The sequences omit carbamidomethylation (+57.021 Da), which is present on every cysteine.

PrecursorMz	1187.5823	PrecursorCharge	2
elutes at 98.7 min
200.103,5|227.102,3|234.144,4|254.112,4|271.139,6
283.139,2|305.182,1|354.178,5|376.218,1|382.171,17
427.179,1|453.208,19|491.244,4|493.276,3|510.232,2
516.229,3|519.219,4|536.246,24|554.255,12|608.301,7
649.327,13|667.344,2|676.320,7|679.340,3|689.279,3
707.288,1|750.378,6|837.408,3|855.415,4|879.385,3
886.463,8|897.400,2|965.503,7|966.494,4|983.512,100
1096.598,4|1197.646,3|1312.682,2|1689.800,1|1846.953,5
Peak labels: y10 = 983.51 | b5-17 = 453.21 | b4-17 = 382.17 | b6-17 = 554.26 | y9 = 886.46 | y10-18 = 965.50 | y7 = 676.32 | int. PPLGQD = 608.30 | b3 = 271.14 | b2 = 200.10 | y10-17 = 966.49 | y2 = 234.14 | y11 = 1096.60 | y5 = 491.24 | b3-17 = 254.11 | int. PPLGQ = 493.28 | y12 = 1197.65 | b7-17 = 667.34 | y13 = 1312.68 | b9-17 = 897.40 | y16 = 1689.80 | y3 = 305.18 | y4 = 376.22
Best match: QAAQATLDDFDTLPPLGQDAASK as its M+1 isotope (confidence 90%)
PTMs: none; Elemental formula: C102H161N27O38; Monoisotopic mass: 2372.1496 Da; Cleavages seen: 13 of 22; Protein's organism: Homo sapiens; Measured neutral mass: 2373.150 Da (M+1 peak); Order not shown by the fragments: Q1-A2, Q4-L7, D8-F10, P15-L16, G17-Q18, S22-K23

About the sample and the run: Taxon: Homo sapiens. Fragmentation by HCD.